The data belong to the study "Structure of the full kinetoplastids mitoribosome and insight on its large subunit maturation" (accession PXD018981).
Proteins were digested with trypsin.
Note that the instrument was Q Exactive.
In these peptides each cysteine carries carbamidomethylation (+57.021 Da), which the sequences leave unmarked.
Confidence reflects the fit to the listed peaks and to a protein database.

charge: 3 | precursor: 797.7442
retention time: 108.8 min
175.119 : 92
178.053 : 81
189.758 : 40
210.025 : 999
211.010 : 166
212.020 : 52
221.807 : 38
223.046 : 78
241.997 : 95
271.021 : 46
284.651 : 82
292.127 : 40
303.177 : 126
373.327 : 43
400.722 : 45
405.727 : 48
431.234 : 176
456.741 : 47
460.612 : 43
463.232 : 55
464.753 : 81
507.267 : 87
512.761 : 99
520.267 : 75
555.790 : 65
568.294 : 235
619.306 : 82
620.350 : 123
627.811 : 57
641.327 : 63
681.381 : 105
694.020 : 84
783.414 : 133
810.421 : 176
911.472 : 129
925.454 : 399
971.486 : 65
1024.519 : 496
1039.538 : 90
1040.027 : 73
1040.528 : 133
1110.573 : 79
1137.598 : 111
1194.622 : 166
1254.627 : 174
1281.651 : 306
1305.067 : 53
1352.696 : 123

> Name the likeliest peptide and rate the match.
LAQHGLYQQASGIVDELHQQR (prob. 99%)

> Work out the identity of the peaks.
y1 (175.119) | y4^2 (284.651) | int(YQ) (292.127) | y2 (303.177) | y3 (431.234) | y7^2 (463.232) | b5 (507.267) | y8^2 (512.761) | b9^2 (520.267) | b10^2 (555.790) | y4 (568.294) | b12-NH3^2 (619.306) | b6 (620.350) | b12^2 (627.811) | y11^2 (641.327) | y5 (681.381) | b7 (783.414) | y6 (810.421) | b8 (911.472) | y7 (925.454) | y17^2 (971.486) | y8 (1024.519) | b9 (1039.538) | y18^2 (1040.027) | y18^2 13C (1040.528) | b10 (1110.573) | y9 (1137.598) | y10 (1194.622) | b12 (1254.627) | y11 (1281.651) | y12 (1352.696)